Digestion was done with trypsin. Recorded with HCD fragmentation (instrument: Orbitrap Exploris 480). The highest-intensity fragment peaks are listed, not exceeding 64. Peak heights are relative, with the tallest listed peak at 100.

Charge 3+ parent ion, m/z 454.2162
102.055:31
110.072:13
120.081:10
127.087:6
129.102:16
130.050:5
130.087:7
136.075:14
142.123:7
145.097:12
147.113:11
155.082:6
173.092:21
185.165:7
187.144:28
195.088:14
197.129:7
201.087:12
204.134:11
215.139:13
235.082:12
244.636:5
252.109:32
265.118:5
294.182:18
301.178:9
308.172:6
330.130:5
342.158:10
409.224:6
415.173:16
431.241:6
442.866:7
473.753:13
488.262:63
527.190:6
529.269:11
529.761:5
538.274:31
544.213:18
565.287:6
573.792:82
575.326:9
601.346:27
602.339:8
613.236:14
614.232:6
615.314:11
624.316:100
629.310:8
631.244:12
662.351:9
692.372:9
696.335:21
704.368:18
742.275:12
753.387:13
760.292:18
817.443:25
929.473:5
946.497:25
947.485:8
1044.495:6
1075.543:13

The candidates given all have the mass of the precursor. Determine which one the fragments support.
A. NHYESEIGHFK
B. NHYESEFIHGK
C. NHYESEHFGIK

A, that is, NHYESEIGHFK.

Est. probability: 99%
Labelled peaks: 102.055: immonium E; 110.072: immonium H; 120.081: immonium F; 129.102: y1-H2O+; 130.087: y1-NH3+; 136.075: immonium Y; 147.113: y1+; 235.082: b2-NH3+; 244.636: y4++; 252.109: b2+; 294.182: y2+; 301.178: y5++; 308.172: int IGH; 342.158: int GHF; 415.173: b3+; 431.241: y3+; 488.262: y4+; 527.190: b4-NH3+; 544.213: b4+; 601.346: y5+; 613.236: b5-H2O+; 631.244: b5+; 742.275: b6-H2O+; 760.292: b6+
Probably mixed in: ITAEELERSQGK/3 at m/z 454.24, with 204.134: y2+; 215.139: b2+; 575.326: y5+; 704.368: y6+; 946.497: y8+; 1075.543: y9+